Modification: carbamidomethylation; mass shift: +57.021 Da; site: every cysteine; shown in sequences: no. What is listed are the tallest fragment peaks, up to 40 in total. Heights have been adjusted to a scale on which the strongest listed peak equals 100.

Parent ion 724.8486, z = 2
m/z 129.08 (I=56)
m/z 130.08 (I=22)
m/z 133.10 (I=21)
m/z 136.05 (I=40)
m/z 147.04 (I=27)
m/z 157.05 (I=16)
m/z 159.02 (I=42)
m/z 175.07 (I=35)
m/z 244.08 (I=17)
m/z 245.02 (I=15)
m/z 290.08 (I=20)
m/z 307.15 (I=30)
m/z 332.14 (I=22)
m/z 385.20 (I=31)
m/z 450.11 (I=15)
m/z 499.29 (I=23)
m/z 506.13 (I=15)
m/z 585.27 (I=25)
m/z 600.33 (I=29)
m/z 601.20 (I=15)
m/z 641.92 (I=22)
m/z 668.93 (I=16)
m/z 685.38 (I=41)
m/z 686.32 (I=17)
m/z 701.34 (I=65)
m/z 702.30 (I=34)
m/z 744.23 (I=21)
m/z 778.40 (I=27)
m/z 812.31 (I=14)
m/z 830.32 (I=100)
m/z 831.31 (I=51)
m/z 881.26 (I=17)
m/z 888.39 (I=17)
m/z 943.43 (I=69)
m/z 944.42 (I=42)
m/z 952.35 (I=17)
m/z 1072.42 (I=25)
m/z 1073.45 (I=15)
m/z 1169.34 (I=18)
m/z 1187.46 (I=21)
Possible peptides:
#1 SSSDELETTNPIR (very high, 99%)
Modified residues: none; Theoretical neutral mass: 1447.6791 Da; Precursor mass error: +2.5 ppm; Observed mass: 1447.683 Da; Order taken from the database: P11-R13
Peak annotations: {"147.04": "a2+", "157.05": "b2-H2O+ or y1-H2O+", "175.07": "y1+ or b2+", "244.08": "b3-H2O+", "385.20": "y3+", "499.29": "y4+", "506.13": "b5+", "585.27": "y10-H2O++", "600.33": "y5+", "701.34": "y6+", "702.30": "y6+ isotope", "812.31": "y7-H2O+", "830.32": "y7+", "831.31": "y7+ isotope", "943.43": "y8+", "944.42": "y8+ isotope", "1072.42": "y9+", "1073.45": "y9+ isotope", "1187.46": "y10+"}

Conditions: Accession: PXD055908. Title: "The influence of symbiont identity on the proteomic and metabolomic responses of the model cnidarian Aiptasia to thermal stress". The sample analysed here came from Exaiptasia diaphana. Sample conditions: material: host tissue fraction (symbionts removed). Proteins were digested with trypsin. How were the spectra acquired? On Orbitrap Fusion Lumos, using HCD. The fragment scans are low resolution (about ±0.5 m/z).